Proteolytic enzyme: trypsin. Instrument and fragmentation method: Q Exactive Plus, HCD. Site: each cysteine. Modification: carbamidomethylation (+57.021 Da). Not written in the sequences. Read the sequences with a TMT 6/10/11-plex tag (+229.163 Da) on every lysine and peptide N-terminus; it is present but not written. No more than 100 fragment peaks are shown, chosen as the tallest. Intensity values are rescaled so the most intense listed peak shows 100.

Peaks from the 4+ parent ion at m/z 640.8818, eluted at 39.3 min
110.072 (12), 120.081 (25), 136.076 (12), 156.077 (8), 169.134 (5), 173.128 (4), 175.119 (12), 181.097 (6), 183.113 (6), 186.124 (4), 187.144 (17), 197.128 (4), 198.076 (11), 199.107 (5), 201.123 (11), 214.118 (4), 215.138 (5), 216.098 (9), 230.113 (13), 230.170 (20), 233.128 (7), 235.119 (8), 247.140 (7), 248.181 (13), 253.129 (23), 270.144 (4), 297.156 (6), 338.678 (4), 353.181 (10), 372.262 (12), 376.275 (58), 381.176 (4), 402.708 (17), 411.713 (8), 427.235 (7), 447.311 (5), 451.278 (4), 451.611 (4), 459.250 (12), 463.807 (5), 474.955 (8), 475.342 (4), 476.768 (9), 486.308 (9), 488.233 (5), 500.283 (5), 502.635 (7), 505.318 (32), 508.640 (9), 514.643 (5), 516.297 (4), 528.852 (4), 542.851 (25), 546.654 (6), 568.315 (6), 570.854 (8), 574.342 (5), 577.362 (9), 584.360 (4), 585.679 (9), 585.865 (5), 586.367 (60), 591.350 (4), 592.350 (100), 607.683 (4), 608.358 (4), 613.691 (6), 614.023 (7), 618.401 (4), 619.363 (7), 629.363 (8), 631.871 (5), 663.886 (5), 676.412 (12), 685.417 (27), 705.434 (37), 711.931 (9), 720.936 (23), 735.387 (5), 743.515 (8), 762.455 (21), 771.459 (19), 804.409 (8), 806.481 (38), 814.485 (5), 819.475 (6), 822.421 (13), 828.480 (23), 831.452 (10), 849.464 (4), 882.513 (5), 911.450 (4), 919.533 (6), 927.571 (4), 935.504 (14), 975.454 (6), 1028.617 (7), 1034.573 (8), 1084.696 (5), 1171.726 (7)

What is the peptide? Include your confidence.
KGVPMISPTATNVTISEK (99%)

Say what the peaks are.
592.350  y3
586.367  b7++
376.275  y1
806.481  y5
705.434  y4
505.318  y2
685.417  b9++
542.851  b6++
720.936  b10++
828.480  b12++
762.455  b11-H2O++
230.170  intact tag
771.459  b11++
187.144  internal TI-CO
372.262  b3++
676.412  b9-H2O++
201.123  internal IS
577.362  b7-H2O++
486.308  b5++
711.931  b10-H2O++
216.098  internal TN
743.515  b3
1171.726  b7
181.097  internal PT-H2O
819.475  b12-H2O++
919.533  b14-H2O++
183.113  internal IS-H2O
1084.696  b6
215.138  internal TI
169.134  internal VP-CO
574.342  y3-H2O
199.107  internal PT
214.118  internal NV
173.128  internal IS-CO
270.144  internal PTA
197.128  internal VP
186.124  internal NV-CO

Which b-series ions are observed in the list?
b3, b5, b6, b7, b9, b10, b11 and b12.

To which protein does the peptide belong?
Branched-chain amino acid ABC transporter substrate-binding protein (E8L03_05720, A0ABX6NFS6), residues 117 to 134 (not unique: other genes encoding it, 1).